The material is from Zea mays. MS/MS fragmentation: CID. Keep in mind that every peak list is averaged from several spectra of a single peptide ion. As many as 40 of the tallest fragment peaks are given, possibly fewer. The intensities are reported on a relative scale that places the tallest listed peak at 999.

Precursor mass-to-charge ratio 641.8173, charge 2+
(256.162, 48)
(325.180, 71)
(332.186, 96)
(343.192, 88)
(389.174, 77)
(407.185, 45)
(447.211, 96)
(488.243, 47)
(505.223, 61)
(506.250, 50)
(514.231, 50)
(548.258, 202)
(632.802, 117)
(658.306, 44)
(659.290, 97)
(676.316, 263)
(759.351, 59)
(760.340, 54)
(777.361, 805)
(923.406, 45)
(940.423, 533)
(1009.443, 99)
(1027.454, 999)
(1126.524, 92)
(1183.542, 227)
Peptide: VGVSYTQTDGQK [99%]
Chemical formula: C54H87N15O21 | Monoisotopic mass: 1281.6201 Da | Matched intensity: 97% | Bond coverage: 9 of 11 | Species: Zea mays | Order not fixed by the main ion series: G10-K12
Fragment ions: 256.16 is b3; 325.18 is b4-H2O; 332.19 is y3; 343.19 is b4; 407.19 is internal GVSY; 447.21 is y4; 488.24 is b5-H2O; 505.22 is y9-H2O++; 506.25 is b5; 514.23 is y9++; 548.26 is y5; 632.80 is precursor-H2O++; 658.31 is y6-H2O; 659.29 is y6-NH3; 676.32 is y6; 759.35 is y7-H2O; 760.34 is y7-NH3; 777.36 is y7; 940.42 is y8; 1009.44 is y9-H2O; 1027.45 is y9; 1126.52 is y10; 1183.54 is y11